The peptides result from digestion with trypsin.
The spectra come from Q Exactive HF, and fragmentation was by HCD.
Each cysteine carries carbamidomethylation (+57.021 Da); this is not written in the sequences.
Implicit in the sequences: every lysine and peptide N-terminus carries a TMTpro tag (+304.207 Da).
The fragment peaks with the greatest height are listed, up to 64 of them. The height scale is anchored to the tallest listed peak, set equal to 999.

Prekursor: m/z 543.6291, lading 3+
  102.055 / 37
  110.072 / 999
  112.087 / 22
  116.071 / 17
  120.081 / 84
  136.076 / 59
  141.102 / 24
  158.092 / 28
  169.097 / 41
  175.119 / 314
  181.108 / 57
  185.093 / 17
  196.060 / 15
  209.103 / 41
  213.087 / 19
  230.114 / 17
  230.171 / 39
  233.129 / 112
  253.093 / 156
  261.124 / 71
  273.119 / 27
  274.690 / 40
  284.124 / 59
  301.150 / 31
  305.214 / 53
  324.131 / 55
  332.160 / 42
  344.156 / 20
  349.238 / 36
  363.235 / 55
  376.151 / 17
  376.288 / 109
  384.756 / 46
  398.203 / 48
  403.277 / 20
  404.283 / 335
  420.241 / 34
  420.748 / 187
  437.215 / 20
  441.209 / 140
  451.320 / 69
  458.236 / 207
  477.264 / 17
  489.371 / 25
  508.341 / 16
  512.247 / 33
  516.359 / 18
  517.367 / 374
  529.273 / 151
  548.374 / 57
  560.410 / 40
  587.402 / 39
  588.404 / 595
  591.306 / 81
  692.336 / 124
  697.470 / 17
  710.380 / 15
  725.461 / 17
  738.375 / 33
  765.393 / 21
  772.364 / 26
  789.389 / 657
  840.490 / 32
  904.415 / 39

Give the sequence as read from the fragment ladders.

From precursor m/z 543.6291 and charge 3+, the neutral mass comes to 1627.865 Da.

The y-ion series, read from the C-terminus, with a start of 19.018 (water plus a proton):
y1 175.119: +156.101 = R
y? 458.236: +283.117 = possibly P + W
y? 529.273: +71.037 = A
y? 692.336: +163.063 = Y
y? 789.389: +97.053 = P
y? 904.415: +115.026 = D
The gap from the last y ion to the whole peptide (MH+) is 724.46, which corresponds to an unassigned stretch

Start at 1.007 (a proton) and follow the b series from the N-terminus:
b1 404.283: +403.276 = V with the terminal +304.21
b2 517.367: +113.084 = L/I
b3 588.404: +71.037 = A
b4 725.461: +137.057 = H
b5 840.490: +115.029 = D

These singly charged ions give only part of the sequence: VLAHDPYA[gap 283.117]R. I and L are not distinguished.

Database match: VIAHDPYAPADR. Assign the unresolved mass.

283.117 Da is PAD, whose residues add up to 283.117.
The peptide's calculated mass is 1627.864 Da.

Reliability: 0.99
Peaks accounted for: 175.12 -> y1; 458.24 -> y4; 529.27 -> y5; 692.34 -> y6; 789.39 -> y7; 904.42 -> y8; 404.28 -> b1; 517.37 -> b2; 588.40 -> b3; 725.46 -> b4; 363.24 -> b4++; 840.49 -> b5; 420.75 -> b5++; 158.09 -> y1-NH3; 273.12 -> y2-NH3; 344.16 -> y3-NH3; 441.21 -> y4-NH3; 512.25 -> y5-NH3; 772.36 -> y7-NH3; 376.29 -> a1; 489.37 -> a2; 560.41 -> a3; 697.47 -> a4; 141.10 -> internal AP-CO; 169.10 -> internal AP; 181.11 -> internal AH-CO; 185.09 -> internal DP-CO; 209.10 -> internal AH; 213.09 -> internal DP; 233.13 -> internal PY-CO; 253.09 -> internal HD; 261.12 -> internal PY; 284.12 -> internal PAD; 324.13 -> internal AHD; 332.16 -> internal PYA; 376.15 -> internal DPY; 437.22 -> internal IAHD; 110.07 -> imm. H; 112.09 -> imm. R-NH3; 136.08 -> imm. Y; 305.21 -> cleaved tag